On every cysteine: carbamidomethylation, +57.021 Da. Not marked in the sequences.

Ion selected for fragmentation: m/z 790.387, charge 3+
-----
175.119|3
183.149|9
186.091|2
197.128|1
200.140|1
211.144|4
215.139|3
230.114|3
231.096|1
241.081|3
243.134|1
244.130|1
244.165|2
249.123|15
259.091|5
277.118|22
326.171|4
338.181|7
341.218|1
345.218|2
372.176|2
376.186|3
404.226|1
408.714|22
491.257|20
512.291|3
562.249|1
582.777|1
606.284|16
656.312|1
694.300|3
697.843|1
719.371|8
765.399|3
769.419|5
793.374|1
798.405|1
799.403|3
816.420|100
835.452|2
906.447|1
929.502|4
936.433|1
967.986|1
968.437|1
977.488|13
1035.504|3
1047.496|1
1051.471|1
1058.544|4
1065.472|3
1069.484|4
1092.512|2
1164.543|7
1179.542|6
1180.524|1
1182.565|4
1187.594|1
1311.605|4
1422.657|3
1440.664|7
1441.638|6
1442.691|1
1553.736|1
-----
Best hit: FEVGEDKYTIEEIPLDSGATR
ID confidence: high
Mods: none
Theoretical neutral mass: 2368.1434 Da
Share of listed intensity explained: 78%
Bond coverage: 15 of 20
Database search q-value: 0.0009
Peptide ends: one end was not made by the enzyme
Matched peaks: y8 (816.420) | y8²⁺ (408.714) | b2 (277.118) | y5 (491.257) | y6 (606.284) | a2 (249.123) | int(IP-CO) (183.149) | y7 (719.371) | b12 (1440.664) | int(EE) (259.091) | y9 (929.502) | y10 (1058.544) | b9 (1069.484) | int(IP) (211.144) | int(PLD) (326.171) | b10 (1182.565) | b11 (1311.605) | y1 (175.119) | b3 (376.186) | int(EE-H2O) (241.081) | int(TI) (215.139) | y8-NH3 (799.403) | int(GAT) (230.114) | int(IEE) (372.176) | b9-H2O (1051.471) | y4 (404.226) | b11²⁺ (656.312) | b8 (968.437) | b10-H2O²⁺ (582.777) | y8-H2O (798.405) | b19²⁺ (1047.496) | b13 (1553.736) | b5 (562.249) | int(DK) (244.130) | int(EE-CO) (231.096) | int(TI-H2O) (197.128) | y11 (1187.594) | int(IE) (243.134)

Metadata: The sample was obtained from Nematostella vectensis. The protease here was trypsin. Mass spectrometer Q Exactive, fragmentation HCD.